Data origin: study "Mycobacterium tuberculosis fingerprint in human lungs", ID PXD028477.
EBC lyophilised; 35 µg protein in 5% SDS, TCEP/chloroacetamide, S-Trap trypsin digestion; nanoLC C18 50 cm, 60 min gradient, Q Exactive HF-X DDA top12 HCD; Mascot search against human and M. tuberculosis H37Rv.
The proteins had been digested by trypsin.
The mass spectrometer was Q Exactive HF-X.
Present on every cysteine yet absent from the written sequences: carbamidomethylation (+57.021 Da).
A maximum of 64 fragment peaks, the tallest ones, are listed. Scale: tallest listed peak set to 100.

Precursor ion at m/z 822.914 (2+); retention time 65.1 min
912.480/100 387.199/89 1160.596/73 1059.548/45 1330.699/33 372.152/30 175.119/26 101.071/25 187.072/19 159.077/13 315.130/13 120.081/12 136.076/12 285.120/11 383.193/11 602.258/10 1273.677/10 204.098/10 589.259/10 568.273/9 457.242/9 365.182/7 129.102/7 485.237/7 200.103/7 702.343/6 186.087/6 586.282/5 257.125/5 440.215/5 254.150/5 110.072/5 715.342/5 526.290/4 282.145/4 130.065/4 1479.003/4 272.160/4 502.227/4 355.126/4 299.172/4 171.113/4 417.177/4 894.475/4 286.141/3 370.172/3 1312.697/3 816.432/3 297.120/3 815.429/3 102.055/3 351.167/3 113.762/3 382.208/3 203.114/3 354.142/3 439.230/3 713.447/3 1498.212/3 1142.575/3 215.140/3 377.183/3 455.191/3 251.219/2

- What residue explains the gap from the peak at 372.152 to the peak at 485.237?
  Spacing 113.085 -> leucine or isoleucine (L/I), residue mass 113.084.

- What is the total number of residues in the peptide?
  15 amino acid residues.

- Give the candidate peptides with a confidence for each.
  * DAQGLTFPLLSDPDR	0.99

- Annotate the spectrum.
  y8 at 912.480 | y3 at 387.199 | y10 at 1160.596 | y9 at 1059.548 | y12 at 1330.699 | b4 at 372.152 | y1 at 175.119 | immonium Q at 101.071 | b2 at 187.072 | a2 at 159.077 | b3 at 315.130 | immonium F at 120.081 | y11 at 1273.677 | y5 at 589.259 | b6-H2O at 568.273 | a5 at 457.242 | b5 at 485.237 | int AQ at 200.103 | y6 at 702.343 | int QG at 186.087 | b6 at 586.282 | int AQG at 257.125 | int GLT-H2O at 254.150 | b7-H2O at 715.342 | int PLLSD at 526.290 | int GLT at 272.160 | y4 at 502.227 | b4-NH3 at 355.126 | int QGL at 299.172 | int GL at 171.113 | y8-H2O at 894.475 | y3-NH3 at 370.172 | y12-H2O at 1312.697 | y7 isotope at 816.432 | b3-H2O at 297.120 | y7 at 815.429 | b4-H2O at 354.142 | int LT at 215.140